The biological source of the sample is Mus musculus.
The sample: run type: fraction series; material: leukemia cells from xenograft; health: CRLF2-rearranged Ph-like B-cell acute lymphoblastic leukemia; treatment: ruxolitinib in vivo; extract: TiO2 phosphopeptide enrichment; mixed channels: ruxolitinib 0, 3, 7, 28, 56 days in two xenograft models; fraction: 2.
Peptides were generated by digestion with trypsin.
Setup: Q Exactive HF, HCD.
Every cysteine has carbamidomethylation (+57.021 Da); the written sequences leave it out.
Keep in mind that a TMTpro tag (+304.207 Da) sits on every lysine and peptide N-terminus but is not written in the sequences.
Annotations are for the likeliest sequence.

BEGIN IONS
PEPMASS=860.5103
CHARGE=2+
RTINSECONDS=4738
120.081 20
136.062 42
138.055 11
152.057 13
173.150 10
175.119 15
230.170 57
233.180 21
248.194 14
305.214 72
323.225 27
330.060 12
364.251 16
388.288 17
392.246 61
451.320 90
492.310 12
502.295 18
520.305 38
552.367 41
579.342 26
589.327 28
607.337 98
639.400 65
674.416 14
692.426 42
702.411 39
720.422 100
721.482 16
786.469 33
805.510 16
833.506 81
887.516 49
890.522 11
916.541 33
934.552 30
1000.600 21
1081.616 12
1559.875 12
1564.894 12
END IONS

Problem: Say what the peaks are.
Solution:
  451.320 y1 +K
  552.367 y2 +T
  639.400 y3 +S
  786.469 y4 +F
  887.516 y5 +T
  1000.600 y6 +L
  392.246 b1 +S
  520.305 b2 +Q
  607.337 b3 +S
  720.422 b4 +L
  833.506 b5 +L
  934.552 b6 +T
  1081.616 b7 +F
  502.295 b2-H2O
  589.327 b3-H2O
  702.411 b4-H2O
  916.541 b6-H2O
  364.251 a1
  492.310 a2
  579.342 a3
  692.426 a4
  805.510 a5
  120.081 imm(F)
  305.214 intact tag

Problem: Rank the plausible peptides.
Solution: SQSLLTFSTK
Chance of being right: 0.99

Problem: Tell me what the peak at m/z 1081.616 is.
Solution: The ion at m/z 1081.616 is b7, corresponding to the first 7 residues (SQSLLTF), charge 1+.

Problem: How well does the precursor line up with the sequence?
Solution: The error is -0.2 ppm relative to the theoretical m/z of 860.5105.

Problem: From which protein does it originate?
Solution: WD repeat-containing protein 75 (Wdr75, Q3U821), residues 661 to 670.

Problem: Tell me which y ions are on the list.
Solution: y1, y2, y3, y4, y5 and y6.